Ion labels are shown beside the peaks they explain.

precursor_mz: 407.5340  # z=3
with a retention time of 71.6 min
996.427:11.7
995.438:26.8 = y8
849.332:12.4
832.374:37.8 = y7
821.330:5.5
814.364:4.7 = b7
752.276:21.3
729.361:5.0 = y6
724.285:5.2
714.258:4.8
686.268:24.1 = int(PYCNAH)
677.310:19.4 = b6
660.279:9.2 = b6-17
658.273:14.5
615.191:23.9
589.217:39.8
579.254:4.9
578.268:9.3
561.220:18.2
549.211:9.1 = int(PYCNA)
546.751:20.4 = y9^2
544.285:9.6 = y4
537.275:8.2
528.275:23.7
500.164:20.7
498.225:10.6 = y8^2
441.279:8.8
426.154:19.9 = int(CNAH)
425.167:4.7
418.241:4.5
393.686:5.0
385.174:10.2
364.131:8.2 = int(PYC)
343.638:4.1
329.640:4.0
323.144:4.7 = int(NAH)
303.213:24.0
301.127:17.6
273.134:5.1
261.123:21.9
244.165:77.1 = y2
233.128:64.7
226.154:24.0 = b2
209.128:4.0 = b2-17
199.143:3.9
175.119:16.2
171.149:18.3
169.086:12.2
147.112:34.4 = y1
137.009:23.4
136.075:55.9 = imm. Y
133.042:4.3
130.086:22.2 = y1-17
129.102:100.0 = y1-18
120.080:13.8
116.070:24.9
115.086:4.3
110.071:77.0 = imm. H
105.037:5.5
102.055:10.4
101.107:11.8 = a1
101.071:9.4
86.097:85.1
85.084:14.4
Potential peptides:
1) KPYCNAHYPK	almost certain
PTMs: none
Elemental formula: C56H81N15O14S
Precursor mass error: -0.5 ppm
Backbone bonds with an ion: 8 of 9

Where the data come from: Species listed for the study: Macaca mulatta and Rattus norvegicus. The sample: material: dorsolateral prefrontal cortex; time: 25.3 years of age; age group: aged; extract: heat-stable fraction, total lysate (unenriched). Protease used: trypsin. Instrument | Q Exactive.